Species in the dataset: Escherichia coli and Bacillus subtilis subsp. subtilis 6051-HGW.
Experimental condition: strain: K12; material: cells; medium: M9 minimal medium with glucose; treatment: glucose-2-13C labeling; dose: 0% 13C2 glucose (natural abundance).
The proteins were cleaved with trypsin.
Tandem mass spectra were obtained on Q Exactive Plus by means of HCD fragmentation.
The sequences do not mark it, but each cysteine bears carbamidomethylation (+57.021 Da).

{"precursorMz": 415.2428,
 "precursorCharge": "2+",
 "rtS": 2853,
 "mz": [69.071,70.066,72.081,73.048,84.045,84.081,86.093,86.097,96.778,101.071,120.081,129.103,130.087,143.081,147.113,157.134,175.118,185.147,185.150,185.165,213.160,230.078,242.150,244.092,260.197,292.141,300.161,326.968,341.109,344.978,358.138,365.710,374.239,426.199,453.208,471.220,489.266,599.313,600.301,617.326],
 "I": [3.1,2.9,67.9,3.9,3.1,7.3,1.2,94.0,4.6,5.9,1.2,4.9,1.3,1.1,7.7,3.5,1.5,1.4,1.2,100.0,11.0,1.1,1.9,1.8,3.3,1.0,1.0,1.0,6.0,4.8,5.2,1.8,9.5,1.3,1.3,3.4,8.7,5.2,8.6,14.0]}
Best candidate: VIQDNLK
Certainty: 0.99
Chemical formula: C36H64N10O12 | Monoisotopic mass: 828.4705 Da | Precursor error: +0.6 ppm | Protein match: ATP-dependent Clp protease ATP-binding subunit ClpA (clpA, P0ABI1) | Species: Escherichia coli | Residues the ladder does not order: none
Annotation: y1 +K = 147.113 | y2 +L = 260.197 | y3 +N = 374.239 | y4 +D = 489.266 | y5 +Q = 617.326 | y6^2 +I = 365.710 | b2 +VI = 213.160 | y1-18 = 129.103 | y1-17 = 130.087 | y5-18 = 599.313 | y5-17 = 600.301 | y5-18^2 = 300.161 | a2 = 185.165 | int(DN) = 230.078 | int(IQ) = 242.150 | int(QD) = 244.092 | int(QDN) = 358.138 | int(IQDN) = 471.220 | V immonium = 72.081 | Q-17 immonium = 84.045 | K-17 immonium = 84.081 | L/I immonium = 86.097 | Q immonium = 101.071